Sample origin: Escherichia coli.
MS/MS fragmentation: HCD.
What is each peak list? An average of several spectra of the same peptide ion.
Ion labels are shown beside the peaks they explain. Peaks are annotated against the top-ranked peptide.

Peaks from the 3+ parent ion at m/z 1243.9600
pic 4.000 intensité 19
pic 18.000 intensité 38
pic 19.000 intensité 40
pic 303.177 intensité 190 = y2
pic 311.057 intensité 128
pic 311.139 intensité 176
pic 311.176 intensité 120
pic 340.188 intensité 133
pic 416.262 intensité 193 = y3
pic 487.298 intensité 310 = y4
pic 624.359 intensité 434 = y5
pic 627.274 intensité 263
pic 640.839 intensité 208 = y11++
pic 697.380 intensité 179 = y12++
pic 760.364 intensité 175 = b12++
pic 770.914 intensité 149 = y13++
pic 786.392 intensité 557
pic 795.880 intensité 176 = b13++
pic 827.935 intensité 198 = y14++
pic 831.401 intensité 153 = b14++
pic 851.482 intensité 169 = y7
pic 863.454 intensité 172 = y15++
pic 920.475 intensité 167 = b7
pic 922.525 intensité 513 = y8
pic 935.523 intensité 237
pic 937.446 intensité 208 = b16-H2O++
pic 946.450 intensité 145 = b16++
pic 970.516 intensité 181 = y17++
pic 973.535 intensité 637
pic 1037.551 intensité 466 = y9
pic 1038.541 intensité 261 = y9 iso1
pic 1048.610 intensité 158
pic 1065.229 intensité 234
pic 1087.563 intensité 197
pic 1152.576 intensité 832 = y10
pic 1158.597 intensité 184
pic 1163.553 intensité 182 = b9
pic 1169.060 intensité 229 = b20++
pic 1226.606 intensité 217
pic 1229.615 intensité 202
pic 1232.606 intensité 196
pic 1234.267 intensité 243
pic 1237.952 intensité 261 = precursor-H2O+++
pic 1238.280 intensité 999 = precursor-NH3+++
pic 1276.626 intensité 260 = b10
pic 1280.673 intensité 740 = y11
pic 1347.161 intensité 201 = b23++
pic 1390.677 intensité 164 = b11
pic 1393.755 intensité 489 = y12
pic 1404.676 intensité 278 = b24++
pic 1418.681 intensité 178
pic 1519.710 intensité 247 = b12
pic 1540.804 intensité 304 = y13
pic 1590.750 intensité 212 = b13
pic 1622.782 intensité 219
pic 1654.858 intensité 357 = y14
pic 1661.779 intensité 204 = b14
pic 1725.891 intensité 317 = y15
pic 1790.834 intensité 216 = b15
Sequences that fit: {"MYQDLIRNELNEAAETLANFLKDDANIHAIQR": 0.99}
Modifications: none; Chemical formula: C161H257N47O53S; Calculated monoisotopic mass: 3728.8581 Da; Intensity explained: 72%; Bonds covered: 22 of 31; Protein's organism: Escherichia coli; Order not shown by the fragments: M1-R7, N8-E9, N26-I27, Q31-R32